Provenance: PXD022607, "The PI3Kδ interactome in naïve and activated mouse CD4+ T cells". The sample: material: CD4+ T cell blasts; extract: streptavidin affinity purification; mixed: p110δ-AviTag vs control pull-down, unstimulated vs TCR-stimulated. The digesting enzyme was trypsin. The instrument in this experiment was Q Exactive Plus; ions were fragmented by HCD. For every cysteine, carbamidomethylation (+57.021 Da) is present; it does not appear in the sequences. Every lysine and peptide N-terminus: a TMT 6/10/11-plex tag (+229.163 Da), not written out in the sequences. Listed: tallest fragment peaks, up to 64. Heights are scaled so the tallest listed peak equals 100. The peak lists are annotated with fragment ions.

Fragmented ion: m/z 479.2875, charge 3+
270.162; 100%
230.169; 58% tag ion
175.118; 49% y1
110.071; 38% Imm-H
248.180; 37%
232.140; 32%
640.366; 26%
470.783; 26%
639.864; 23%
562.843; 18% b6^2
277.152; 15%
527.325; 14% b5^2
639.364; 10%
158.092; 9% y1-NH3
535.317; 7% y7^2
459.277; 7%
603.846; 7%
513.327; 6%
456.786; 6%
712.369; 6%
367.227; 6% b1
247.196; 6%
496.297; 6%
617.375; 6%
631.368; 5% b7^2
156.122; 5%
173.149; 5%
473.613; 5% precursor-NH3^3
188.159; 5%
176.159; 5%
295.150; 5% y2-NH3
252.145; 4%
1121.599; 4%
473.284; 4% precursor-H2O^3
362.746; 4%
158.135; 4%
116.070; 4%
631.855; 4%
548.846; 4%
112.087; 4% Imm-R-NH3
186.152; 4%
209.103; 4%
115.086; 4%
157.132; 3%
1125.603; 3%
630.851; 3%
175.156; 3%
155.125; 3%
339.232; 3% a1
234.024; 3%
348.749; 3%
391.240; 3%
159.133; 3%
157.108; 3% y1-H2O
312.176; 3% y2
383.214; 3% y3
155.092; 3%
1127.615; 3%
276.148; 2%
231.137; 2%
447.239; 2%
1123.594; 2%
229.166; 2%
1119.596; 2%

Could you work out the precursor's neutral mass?
Mass (neutral) 1434.841 Da, computed as (m/z − 1.00728) × 3.

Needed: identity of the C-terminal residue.
R (arginine).

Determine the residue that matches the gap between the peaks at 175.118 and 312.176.
The match is histidine (H): gap 137.058, residue mass 137.059.

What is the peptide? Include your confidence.
HEKTVAHR [strong, 90%]

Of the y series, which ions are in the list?
y1, y2, y3 and y7.

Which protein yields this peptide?
Predicted gene, EG328264 (Gm5084, Q8CAZ1), residues 59 to 66.

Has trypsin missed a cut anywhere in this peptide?
Uncut after K3; total 1.

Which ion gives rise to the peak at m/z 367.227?
The ion b1 gives the peak at m/z 367.227; it corresponds to the first residue (H), charge 1+.